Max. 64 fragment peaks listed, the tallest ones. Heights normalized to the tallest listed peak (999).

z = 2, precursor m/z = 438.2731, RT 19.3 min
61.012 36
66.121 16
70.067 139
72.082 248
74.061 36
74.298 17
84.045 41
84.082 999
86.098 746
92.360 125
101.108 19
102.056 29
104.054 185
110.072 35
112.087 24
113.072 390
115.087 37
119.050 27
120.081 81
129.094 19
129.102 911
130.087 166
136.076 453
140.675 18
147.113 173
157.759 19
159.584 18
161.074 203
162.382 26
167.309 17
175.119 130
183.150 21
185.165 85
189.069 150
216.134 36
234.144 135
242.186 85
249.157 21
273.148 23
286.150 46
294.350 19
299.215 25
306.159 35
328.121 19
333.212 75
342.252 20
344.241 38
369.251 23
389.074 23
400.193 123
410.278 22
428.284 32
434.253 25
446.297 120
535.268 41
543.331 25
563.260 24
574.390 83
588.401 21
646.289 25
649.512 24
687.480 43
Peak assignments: 72.08 Imm-V; 84.08 Imm-K-NH3; 86.10 Imm-L/I; 101.11 Imm-K; 104.05 Imm-M; 129.10 y(1)-H2O; 130.09 y(1)-NH3; 147.11 y(1); 161.07 a(2); 189.07 b(2); 216.13 y(2)-H2O; 234.14 y(2); 333.21 y(3); 344.24 y(6)++; 428.28 y(4)-H2O; 446.30 y(4); 543.33 b(5); 574.39 y(5); 687.48 y(6)
Best match: GMIKLVSK
Confidence: high, 99%
Modifications: none; Monoisotopic mass: 874.5310 Da; Share of listed intensity explained: 64%; Cleavages seen: 6 of 7; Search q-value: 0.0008; Order not fixed by the main ion series: G1-M2

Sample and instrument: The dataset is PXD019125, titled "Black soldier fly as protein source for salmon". The sample was obtained from Salmo salar. The sample: material: skin mucus; time: 7 weeks of feeding. The protease here was trypsin. Acquired on Q Exactive with HCD.